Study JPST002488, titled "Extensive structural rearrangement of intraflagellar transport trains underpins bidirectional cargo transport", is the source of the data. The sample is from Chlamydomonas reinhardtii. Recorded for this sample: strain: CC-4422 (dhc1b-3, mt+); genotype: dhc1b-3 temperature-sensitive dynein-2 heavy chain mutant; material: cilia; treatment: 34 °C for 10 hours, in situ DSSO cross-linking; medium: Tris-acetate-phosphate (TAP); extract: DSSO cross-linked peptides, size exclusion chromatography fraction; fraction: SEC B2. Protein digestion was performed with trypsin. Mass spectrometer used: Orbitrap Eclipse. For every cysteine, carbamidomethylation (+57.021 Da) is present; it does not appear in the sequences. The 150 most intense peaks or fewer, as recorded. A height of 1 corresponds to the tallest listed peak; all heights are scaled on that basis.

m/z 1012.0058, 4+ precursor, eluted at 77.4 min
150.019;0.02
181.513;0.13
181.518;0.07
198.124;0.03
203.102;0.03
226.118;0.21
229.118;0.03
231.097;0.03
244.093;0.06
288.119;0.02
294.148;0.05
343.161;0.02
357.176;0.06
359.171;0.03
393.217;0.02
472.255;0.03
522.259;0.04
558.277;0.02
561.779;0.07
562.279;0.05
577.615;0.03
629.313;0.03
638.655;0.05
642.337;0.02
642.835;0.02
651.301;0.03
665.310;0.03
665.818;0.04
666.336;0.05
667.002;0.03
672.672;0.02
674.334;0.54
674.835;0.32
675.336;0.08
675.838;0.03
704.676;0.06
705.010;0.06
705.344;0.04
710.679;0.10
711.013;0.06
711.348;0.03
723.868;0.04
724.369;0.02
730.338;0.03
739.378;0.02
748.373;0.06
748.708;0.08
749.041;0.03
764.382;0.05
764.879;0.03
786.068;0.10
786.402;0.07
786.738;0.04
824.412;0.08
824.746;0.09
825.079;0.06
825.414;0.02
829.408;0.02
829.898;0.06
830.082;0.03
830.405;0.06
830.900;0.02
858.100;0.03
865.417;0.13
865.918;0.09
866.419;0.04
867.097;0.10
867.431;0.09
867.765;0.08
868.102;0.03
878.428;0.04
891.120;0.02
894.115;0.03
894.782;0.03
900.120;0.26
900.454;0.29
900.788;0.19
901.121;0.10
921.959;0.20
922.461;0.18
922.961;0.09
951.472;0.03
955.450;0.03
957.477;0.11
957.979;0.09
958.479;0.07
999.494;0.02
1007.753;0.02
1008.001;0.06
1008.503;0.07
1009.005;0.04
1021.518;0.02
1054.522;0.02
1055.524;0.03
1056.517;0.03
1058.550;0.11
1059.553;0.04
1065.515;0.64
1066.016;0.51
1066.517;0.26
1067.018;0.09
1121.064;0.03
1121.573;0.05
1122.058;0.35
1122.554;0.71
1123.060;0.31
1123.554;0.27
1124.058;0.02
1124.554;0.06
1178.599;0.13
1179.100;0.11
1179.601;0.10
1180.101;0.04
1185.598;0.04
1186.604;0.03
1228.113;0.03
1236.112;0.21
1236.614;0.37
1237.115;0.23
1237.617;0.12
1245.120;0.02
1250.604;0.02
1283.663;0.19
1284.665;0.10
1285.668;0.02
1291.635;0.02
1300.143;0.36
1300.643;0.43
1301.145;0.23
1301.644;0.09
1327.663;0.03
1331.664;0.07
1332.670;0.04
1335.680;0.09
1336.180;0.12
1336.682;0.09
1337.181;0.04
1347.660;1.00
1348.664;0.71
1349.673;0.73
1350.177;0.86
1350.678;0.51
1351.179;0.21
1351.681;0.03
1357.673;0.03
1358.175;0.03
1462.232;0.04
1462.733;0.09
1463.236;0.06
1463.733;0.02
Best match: TEGAAGGAGTRREDVVMAIATDLLDQVPQPFNLEEVM[Oxidation]K
ID confidence: 0.99
Modified residues: oxidation on M37; Monoisotopic mass: 4043.9932 Da; Matched intensity: 89%; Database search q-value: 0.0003; Protein: Dynein-1-beta heavy chain, flagellar inner arm I1 complex (DHC10, Q9MBF8); Protein positions: 4226-4263; Taxon: Chlamydomonas reinhardtii; Precursor neutral mass: 4043.994 Da; Stretches of unproven order: T1-E2, A4-D14, V15-M17, P30-F31, M37-K38
Marked peaks: PQ-CO internal = 198.124; a2 = 203.102; PQ internal = 226.118; DL internal = 229.118; b2 = 231.097; DQ internal = 244.093; b3 = 288.119; y2 = 294.148; DQV internal = 343.161; LDQ internal = 357.176; PFN internal = 359.171; y3 = 393.217; PFNL internal = 472.255; y4 = 522.259; y9^2+ = 561.779; y9^2+ 13C = 562.279; b20^3+ = 638.655; y11-CH4SO^2+ = 642.337; y11-CH4SO^2+ 13C = 642.835; y5 = 651.301; b14^2+ = 665.310; y11-NH3^2+ = 665.818; y11^2+ = 674.334; y11^2+ 13C = 674.835; y11^2+ 13C2 = 675.336; y11^2+ 13C3 = 675.838; b22^3+ = 710.679; b22^3+ 13C = 711.013; b22^3+ 13C2 = 711.348; y12^2+ = 723.868; y12^2+ 13C = 724.369; PFNLEE internal = 730.338; b23^3+ = 748.373; b23^3+ 13C = 748.708; b23^3+ 13C2 = 749.041; y6 = 764.382; b24^3+ = 786.068; b24^3+ 13C = 786.402; b24^3+ 13C2 = 786.738; b25^3+ = 824.412; b25^3+ 13C = 824.746; b25^3+ 13C2 = 825.079; b25^3+ 13C3 = 825.414; b17^2+ = 829.898; b17^2+ 13C = 830.405; b17^2+ 13C2 = 830.900; b18^2+ = 865.417; b18^2+ 13C = 865.918; b18^2+ 13C2 = 866.419; b26^3+ = 867.097; b26^3+ 13C = 867.431; b26^3+ 13C2 = 867.765; b26^3+ 13C3 = 868.102; y7 = 878.428; b27^3+ = 900.120; b27^3+ 13C = 900.454; b27^3+ 13C2 = 900.788; b27^3+ 13C3 = 901.121; b19^2+ = 921.959; b19^2+ 13C = 922.461; b19^2+ 13C2 = 922.961; b20^2+ = 957.477; b20^2+ 13C = 957.979; b20^2+ 13C2 = 958.479; b21-NH3^2+ = 999.494; prec-NH3^4+ = 1007.753; b21^2+ = 1008.001; b21^2+ 13C = 1008.503; b21^2+ 13C2 = 1009.005; y9-CH4SO = 1058.550; y9-CH4SO 13C = 1059.553; b22^2+ = 1065.515; b22^2+ 13C = 1066.016; b22^2+ 13C2 = 1066.517; b22^2+ 13C3 = 1067.018; b23^2+ = 1122.058; y9 = 1122.554; y9 13C = 1123.554; y9 13C2 = 1124.554; b24^2+ = 1178.599; b24^2+ 13C = 1179.100; b24^2+ 13C2 = 1179.601; b24^2+ 13C3 = 1180.101; y21-NH3^2+ = 1185.598; y10-CH4SO = 1186.604; b25^2+ = 1236.112; b25^2+ 13C = 1236.614; b25^2+ 13C2 = 1237.115; b25^2+ 13C3 = 1237.617; y10 = 1250.604; y11-CH4SO = 1283.663; y11-CH4SO 13C = 1284.665; y11-CH4SO 13C2 = 1285.668; b26-NH3^2+ = 1291.635; b26^2+ = 1300.143; b26^2+ 13C = 1300.643; b26^2+ 13C2 = 1301.145; b26^2+ 13C3 = 1301.644; y11 = 1347.660; y11 13C = 1348.664; b27^2+ = 1349.673; b27^2+ 13C = 1350.177; b27^2+ 13C2 = 1350.678; b27^2+ 13C3 = 1351.179; b29^2+ = 1462.232; b29^2+ 13C = 1462.733; b29^2+ 13C2 = 1463.236; b29^2+ 13C3 = 1463.733